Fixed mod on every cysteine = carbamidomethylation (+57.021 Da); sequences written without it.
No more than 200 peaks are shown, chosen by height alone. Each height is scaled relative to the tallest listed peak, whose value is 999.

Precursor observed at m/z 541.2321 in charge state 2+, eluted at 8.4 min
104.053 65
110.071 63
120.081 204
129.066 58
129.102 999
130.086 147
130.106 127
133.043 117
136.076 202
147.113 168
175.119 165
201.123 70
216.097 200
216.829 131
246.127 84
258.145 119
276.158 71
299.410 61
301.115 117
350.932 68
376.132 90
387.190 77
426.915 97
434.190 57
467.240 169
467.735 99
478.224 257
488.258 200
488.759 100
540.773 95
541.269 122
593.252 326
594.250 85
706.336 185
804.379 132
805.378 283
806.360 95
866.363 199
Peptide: TNCIDSTDR (99%)
Modifications: only the fixed ones
Calculated mass: 1080.4506 Da
Intensity explained: 28%
Bond coverage: 5 of 8
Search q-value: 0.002
Protein: SAC domain-containing protein (H312_01770, A0A059F0J4)
Species: Anncaliia algerae
Peak identities:
- y1, 175.119
- y4, 478.224
- y5, 593.252
- y6, 706.336
- y7, 866.363
- b2, 216.097
- b3, 376.132
- Imm-C(cam), 133.043
- y5 isotope, 594.250

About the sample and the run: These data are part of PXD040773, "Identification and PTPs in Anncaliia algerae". Sampled organism(s): Anncaliia algerae. Spores germinated 2 h at 20 °C; polar tubes sonicated and purified by centrifugation; proteins extracted (total SDS/DTT, SDS, or sequential SDS then DTT), trypsin digested; nano-LC C18, Q Exactive HF-X, data-dependent acquisition, Mascot search. The sample: material: purified polar tubes from germinated spores; extract: 2.5% SDS extract. Proteins were proteolysed with trypsin. Fragment ions were generated by HCD.